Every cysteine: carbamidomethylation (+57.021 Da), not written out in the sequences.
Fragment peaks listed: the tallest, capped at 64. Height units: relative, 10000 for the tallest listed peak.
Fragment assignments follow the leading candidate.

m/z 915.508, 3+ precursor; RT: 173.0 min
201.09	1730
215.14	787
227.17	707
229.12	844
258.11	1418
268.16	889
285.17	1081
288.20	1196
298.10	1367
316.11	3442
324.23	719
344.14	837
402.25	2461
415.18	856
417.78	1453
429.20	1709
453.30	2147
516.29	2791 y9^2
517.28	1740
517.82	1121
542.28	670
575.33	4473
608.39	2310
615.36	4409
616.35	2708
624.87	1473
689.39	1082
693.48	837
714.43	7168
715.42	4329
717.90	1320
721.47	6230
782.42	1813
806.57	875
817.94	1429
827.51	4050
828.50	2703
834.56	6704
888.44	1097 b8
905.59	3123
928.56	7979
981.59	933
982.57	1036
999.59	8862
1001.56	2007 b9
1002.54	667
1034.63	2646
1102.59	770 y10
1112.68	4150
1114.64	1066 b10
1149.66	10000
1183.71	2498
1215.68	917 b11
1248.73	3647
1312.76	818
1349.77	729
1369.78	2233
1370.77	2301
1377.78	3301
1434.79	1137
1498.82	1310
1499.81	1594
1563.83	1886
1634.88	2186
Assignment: KAM[+15.9949]LEDIAILTGGTVIAEEIGLTLEK (60%)

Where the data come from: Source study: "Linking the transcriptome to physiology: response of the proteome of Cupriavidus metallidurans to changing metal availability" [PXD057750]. The material is from Cupriavidus metallidurans CH34. Peptides were generated by digestion with trypsin. Instrument: Orbitrap Exploris 480; fragmentation: HCD.